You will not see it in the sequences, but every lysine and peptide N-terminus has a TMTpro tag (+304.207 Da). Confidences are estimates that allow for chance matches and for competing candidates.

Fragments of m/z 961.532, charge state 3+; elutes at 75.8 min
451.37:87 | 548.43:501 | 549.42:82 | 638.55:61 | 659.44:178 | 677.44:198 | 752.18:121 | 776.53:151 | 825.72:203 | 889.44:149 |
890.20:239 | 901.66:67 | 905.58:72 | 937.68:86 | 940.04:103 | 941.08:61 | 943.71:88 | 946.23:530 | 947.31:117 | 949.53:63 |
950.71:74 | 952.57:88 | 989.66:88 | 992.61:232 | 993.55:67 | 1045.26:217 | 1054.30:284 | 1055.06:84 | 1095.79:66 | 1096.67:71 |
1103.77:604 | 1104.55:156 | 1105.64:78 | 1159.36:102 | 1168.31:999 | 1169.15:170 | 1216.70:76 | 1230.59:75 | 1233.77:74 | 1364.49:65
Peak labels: y1 = 451.37, y2 = 548.43, y2+i = 549.42, b9^2 = 638.55, y3-H2O = 659.44, y3 = 677.44, b11^2 = 752.18, y4 = 776.53, b12^2 = 825.72, b13^2 = 889.44, y5 = 905.58, b14^2 = 946.23, b15^2 = 989.66, y6 = 992.61, y6+i = 993.55, b16-H2O^2 = 1045.26, b16^2 = 1054.30, b17^2 = 1103.77, b18-H2O^2 = 1159.36, b18^2 = 1168.31, y8 = 1233.77
Leading candidate: AALHLYSNTLNFQISEVEPK
Assignment confidence: confident
Mods: only the fixed ones; Cleavages seen: 10 of 19; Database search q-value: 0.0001; Protein: N-alpha-acetyltransferase 10 (NAA10, P41227); Protein positions: 117-136; Species: Homo sapiens; Precursor neutral mass: 2881.574 Da; Stretches of unproven order: A1-T9, L10-N11

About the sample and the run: Derived from Homo sapiens. The peptides come from proteins digested with trypsin. Spectra from Orbitrap Fusion Lumos, fragmentation method CID. Low-resolution MS/MS; allow 0.5 m/z on fragment masses.